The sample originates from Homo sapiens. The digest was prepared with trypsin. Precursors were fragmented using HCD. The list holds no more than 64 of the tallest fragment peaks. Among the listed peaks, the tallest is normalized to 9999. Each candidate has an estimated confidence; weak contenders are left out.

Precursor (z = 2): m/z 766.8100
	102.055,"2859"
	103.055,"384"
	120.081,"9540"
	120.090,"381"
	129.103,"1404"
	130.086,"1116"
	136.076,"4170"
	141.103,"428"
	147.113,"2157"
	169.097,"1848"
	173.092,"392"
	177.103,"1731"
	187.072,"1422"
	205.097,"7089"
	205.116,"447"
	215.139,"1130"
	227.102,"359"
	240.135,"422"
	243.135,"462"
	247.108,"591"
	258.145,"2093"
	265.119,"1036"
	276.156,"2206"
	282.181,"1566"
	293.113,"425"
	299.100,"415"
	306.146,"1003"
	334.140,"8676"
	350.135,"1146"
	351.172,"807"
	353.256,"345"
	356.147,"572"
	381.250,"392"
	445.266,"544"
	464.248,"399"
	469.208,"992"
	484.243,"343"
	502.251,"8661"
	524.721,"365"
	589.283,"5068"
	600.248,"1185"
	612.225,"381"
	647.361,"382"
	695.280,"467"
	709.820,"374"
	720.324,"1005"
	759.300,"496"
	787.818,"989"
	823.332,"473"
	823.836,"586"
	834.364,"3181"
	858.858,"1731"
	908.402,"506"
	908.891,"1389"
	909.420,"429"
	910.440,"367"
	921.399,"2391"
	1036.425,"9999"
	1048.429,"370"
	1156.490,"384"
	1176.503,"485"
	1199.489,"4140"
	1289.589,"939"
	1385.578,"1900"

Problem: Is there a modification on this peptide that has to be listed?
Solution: Yes, this peptide carries deamidation on N5.

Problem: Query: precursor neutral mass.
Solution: 1531.605 Da, from (m/z − 1.00728) × 2.

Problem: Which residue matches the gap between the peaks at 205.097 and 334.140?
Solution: Between the peaks lies a gap of 129.043, matching glutamate (E), for which the residue mass is 129.043.

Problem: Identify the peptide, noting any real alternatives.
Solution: FGEYN(deam)SNMSPEEK
Match probability: 90%
Next best: -

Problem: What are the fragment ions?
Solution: Imm-E (102.055), Imm-F (120.081), y1-H2O (129.103), y1-NH3 (130.086), Imm-Y (136.076), y1 (147.113), a2 (177.103), internal GE (187.072), b2 (205.097), internal PE (227.102), y2-H2O (258.145), internal EY-CO (265.119), y2 (276.156), internal EY (293.113), a3 (306.146), b3 (334.140), internal GEY (350.135), internal PEE (356.147), y4-H2O (484.243), y4 (502.251), y5 (589.283), y10^2 (600.248), b5 (612.225), y6 (720.324), y7 (834.364), y8 (921.399), y9 (1036.425), y10 (1199.489)

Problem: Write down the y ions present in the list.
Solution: y1, y2, y4, y5, y6, y7, y8, y9 and y10.

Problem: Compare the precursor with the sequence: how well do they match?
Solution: The error is -5.4 ppm, given a calculated m/z of 766.8141.

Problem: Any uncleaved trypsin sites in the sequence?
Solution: No missed sites.

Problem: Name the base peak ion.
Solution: The peak at m/z 1036.425 is the ion y9, which here means the last 9 residues (NSNMSPEEK), charge 1+.